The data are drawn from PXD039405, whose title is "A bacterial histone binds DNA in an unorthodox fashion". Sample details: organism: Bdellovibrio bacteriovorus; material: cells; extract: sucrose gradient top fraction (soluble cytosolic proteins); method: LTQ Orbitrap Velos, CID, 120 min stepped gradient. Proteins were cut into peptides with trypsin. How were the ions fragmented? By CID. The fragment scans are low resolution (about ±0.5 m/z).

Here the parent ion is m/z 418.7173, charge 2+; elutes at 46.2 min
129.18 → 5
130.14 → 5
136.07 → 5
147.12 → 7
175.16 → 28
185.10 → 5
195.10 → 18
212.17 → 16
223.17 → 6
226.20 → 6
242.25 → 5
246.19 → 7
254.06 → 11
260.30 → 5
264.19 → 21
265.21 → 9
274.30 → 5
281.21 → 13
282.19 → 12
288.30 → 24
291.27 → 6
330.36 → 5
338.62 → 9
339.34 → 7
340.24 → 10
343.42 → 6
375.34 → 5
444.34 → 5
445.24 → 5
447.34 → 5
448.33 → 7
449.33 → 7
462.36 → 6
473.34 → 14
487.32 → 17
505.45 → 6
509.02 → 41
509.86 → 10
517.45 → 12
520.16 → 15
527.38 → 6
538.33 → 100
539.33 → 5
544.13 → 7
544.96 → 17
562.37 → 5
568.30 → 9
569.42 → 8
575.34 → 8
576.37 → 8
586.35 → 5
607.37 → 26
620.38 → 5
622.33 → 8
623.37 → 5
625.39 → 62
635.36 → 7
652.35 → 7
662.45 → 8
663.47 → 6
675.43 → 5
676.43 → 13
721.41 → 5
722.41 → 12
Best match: NPSYSLR (99%)
Mods: none
Calculated mass: 835.4188 Da
Precursor error: +1.5 ppm
Bond coverage: 6 of 6
Order not fixed by the main ion series: none
Peak assignments: Y immonium (136.07); y1 (175.16); b2-NH3 (195.10); b2 (212.17); b3-H2O (281.21); y2 (288.30); y3 (375.34); b4-NH3 (445.24); b4 (462.36); y4 (538.33); y4 13C (539.33); y5-H2O (607.37); y5 (625.39); b6 (662.45); y6 (722.41)